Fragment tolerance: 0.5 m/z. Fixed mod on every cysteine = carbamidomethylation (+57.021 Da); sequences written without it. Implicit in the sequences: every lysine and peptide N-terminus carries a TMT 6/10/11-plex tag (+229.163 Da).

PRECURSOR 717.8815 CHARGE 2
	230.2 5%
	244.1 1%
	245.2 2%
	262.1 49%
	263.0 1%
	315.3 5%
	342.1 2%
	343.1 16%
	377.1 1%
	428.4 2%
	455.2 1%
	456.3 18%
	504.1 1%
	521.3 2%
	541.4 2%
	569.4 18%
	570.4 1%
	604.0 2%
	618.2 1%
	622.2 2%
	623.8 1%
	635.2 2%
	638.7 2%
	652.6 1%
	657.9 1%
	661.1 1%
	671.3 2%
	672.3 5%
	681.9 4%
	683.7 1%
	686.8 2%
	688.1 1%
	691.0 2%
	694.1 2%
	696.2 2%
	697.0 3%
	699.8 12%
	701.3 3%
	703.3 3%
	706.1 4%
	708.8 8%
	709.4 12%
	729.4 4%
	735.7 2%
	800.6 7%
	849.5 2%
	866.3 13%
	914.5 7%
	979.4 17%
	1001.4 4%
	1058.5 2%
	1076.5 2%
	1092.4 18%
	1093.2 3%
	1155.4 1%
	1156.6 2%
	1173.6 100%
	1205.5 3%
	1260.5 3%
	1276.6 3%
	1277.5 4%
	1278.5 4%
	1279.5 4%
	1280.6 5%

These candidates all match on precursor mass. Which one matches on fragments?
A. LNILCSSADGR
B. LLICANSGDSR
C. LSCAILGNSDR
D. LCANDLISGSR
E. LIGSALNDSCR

LLICANSGDSR, listed as B. The counts of b and y ions that match are 6 for A, 18 for B, 6 for C, 6 for D and 6 for E.

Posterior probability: 0.99
Identified fragments: y2 262.1; a1 315.3; b1 343.1; y3 377.1; a2 428.4; b2 456.3; a3 541.4; b3 569.4; b3 M+1 570.4; y6 635.2; y7 706.1; p-H2O++ 708.8; b4 729.4; y8 866.3; b6 914.5; y9 979.4; b7 1001.4; b8 1058.5; y10 1092.4; y10 M+1 1093.2; b9-NH3 1156.6; b9 1173.6; b10 1260.5